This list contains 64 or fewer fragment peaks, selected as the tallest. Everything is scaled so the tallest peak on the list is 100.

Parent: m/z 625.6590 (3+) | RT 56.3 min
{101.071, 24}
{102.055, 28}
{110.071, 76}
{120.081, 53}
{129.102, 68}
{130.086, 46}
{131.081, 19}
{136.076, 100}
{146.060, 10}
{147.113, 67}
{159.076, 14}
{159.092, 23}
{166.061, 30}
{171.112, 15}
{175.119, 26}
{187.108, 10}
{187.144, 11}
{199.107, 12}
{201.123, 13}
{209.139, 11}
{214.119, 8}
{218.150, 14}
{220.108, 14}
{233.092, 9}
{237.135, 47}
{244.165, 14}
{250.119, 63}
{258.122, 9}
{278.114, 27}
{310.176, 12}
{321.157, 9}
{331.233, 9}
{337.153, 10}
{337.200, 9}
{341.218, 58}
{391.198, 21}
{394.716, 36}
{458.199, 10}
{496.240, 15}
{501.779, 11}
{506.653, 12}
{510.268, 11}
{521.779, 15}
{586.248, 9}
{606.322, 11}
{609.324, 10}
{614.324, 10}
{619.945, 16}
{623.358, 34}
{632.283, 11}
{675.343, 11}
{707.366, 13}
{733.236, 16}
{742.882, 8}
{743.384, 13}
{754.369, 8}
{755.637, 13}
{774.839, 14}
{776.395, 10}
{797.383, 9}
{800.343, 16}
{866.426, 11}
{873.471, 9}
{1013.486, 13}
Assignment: NYLAWYQQK[+57.0215]PGQPPK (0.70); else something unlisted (0.30)
Neutral mass: 1873.955 Da
Peak labels: 101.071 imm. Q | 129.102 y1-H2O | 130.086 y1-NH3 | 136.076 imm. Y | 147.113 y1 | 159.092 imm. W | 171.112 y3++ | 244.165 y2 | 250.119 a2 | 278.114 b2 | 341.218 y3 | 391.198 b3 | 606.322 y6-NH3 | 614.324 y10++ | 623.358 y6 | 675.343 b10++ | 707.366 y11++ | 742.882 y12++ | 743.384 y12++ iso1

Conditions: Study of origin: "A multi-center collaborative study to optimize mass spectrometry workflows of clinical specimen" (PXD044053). The sample comes from Homo sapiens. The protein sample was treated with trypsin for digestion. Fragmentation used: HCD.